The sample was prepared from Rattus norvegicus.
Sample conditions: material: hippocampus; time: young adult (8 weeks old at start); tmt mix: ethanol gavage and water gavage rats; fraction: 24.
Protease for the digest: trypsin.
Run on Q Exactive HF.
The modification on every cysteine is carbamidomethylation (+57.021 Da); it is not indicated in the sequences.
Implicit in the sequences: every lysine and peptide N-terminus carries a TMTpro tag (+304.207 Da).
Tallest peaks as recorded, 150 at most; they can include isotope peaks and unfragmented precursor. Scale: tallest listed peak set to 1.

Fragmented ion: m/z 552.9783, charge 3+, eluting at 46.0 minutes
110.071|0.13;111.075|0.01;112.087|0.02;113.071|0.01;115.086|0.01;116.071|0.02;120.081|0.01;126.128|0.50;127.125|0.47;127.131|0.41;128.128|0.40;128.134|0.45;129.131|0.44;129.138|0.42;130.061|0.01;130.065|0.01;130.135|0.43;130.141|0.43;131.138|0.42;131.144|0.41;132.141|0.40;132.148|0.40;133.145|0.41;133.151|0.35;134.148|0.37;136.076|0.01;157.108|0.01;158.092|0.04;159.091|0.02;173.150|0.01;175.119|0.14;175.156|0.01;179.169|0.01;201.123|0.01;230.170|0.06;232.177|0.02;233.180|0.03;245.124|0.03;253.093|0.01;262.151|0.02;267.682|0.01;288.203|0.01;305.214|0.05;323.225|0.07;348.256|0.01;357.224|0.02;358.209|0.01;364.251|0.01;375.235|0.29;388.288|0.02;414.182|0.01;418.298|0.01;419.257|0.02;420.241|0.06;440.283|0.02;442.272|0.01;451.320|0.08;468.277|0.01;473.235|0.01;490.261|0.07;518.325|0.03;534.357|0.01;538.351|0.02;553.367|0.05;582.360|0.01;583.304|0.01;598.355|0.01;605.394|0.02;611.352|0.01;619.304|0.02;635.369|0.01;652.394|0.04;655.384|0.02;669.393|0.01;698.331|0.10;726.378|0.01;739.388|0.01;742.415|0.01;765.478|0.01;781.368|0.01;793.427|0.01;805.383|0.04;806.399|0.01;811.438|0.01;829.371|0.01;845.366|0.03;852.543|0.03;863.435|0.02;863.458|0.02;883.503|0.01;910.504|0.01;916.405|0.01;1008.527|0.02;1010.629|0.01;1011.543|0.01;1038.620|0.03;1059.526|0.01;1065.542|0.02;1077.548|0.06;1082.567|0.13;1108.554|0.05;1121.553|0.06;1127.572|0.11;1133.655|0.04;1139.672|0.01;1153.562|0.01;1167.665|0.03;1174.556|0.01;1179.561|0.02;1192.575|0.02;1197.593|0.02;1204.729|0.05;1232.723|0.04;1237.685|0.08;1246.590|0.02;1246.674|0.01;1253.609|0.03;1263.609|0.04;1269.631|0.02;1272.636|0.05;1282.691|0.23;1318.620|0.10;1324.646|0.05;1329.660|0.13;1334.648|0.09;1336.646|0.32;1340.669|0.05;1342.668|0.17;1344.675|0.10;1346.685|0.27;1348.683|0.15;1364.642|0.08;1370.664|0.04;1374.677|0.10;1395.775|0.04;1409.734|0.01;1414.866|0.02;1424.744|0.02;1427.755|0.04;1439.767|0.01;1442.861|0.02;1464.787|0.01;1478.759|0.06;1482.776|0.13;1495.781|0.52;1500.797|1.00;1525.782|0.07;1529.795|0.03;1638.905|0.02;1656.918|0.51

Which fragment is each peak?
175.119 y(1) +R | 262.151 y(2) +S | 375.235 y(3) +L | 490.261 y(4) +D | 619.304 y(5) +E | 805.383 y(6) +W | 1237.685 y(7) +K | 420.241 b(1) +D | 852.543 b(2) +K | 1038.620 b(3) +W | 1167.665 b(4) +E | 1282.691 b(5) +D | 1395.775 b(6) +L | 157.108 y(1)-H2O | 158.092 y(1)-NH3 | 245.124 y(2)-NH3 | 357.224 y(3)-H2O | 358.209 y(3)-NH3 | 473.235 y(4)-NH3 | 1464.787 b(7)-H2O | 1010.629 a(3) | 1139.672 a(4) | 1656.918 precursor | 112.087 imm. R-NH3 | 159.091 imm. W | 305.214 intact tag | 126.128 tag reporter | 127.125 tag reporter | 127.131 tag reporter | 128.128 tag reporter | 128.134 tag reporter | 129.131 tag reporter | 129.138 tag reporter | 130.135 tag reporter | 130.141 tag reporter | 131.138 tag reporter | 131.144 tag reporter | 132.141 tag reporter | 132.148 tag reporter | 133.145 tag reporter | 133.151 tag reporter | 134.148 tag reporter

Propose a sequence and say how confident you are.
DKWEDLSR (almost certain)